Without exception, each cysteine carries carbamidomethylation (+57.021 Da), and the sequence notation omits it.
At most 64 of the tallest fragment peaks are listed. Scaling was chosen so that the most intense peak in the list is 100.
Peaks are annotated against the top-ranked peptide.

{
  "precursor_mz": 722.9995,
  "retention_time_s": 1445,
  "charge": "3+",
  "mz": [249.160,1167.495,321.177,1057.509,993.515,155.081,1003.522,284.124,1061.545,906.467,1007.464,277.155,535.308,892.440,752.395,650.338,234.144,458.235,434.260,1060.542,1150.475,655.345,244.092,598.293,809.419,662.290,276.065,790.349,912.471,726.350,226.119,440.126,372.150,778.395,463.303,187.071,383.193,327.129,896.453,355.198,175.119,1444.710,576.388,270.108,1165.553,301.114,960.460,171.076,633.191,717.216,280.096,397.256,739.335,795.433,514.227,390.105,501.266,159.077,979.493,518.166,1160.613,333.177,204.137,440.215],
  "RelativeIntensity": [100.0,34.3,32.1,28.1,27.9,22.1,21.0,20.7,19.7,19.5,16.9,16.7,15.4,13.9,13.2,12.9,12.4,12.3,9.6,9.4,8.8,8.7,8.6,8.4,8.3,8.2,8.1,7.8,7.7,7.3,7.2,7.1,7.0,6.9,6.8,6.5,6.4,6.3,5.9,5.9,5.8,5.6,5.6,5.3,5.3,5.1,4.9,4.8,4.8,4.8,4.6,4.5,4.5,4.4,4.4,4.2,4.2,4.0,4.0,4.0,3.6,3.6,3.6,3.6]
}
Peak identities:
  175.119 y1
  244.092 b3
  301.114 b4
  372.150 b5
  458.235 y4
  598.293 y6-64
  662.290 y6
  726.350 y7-64
  790.349 y7
  896.453 y9-64
  960.460 y9
  993.515 y10-64
  1057.509 y10
Leading candidate: GDAGAPGAP[Oxidation]GSQGAPGLQGM[Oxidation]PGER, speculative, 20%; alternatively GDAGAP[Oxidation]GAPGSQGAPGLQGM[Oxidation]PGER, speculative, 15%; alternatively other, fair, 65%
Precursor neutral mass: 2165.977 Da

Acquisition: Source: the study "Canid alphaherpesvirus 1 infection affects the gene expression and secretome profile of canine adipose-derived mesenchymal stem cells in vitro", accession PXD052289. The sample is from Canis lupus familiaris. Sample details: material: secretome (conditioned medium) of adipose-derived mesenchymal stem cells; medium: DMEM low glucose. Enzymatic digestion was performed using trypsin. Spectrometer: Q Exactive Plus.